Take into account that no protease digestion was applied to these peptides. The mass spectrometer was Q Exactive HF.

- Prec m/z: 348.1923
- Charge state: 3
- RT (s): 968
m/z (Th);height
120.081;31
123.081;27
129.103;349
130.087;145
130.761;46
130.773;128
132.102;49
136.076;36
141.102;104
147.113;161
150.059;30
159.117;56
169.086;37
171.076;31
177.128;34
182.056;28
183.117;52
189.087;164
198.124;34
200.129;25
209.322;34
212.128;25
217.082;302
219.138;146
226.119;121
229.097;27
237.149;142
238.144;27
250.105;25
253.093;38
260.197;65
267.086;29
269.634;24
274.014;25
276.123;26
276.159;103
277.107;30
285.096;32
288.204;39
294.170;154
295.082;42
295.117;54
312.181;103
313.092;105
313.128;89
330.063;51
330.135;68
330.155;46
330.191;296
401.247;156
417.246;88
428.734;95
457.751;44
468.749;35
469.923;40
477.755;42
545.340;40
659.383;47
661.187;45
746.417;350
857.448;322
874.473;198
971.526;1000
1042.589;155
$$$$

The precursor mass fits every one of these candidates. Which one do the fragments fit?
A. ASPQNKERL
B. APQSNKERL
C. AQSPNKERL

Answer: B
b and y ions matched in the spectrum: 7 for A, 9 for B and 7 for C.

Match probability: 0.99
Explained peaks:
- y1+, 132.10
- a2+, 141.10
- internal PQ-CO, 198.12
- internal PQ, 226.12
- y2+, 288.20
- y5++, 330.19
- y3+, 417.25
- y7-H2O++, 428.73
- y8-NH3++, 477.76
- y4+, 545.34
- y5+, 659.38
- y6+, 746.42
- y7-NH3+, 857.45
- y7+, 874.47
- y8+, 971.53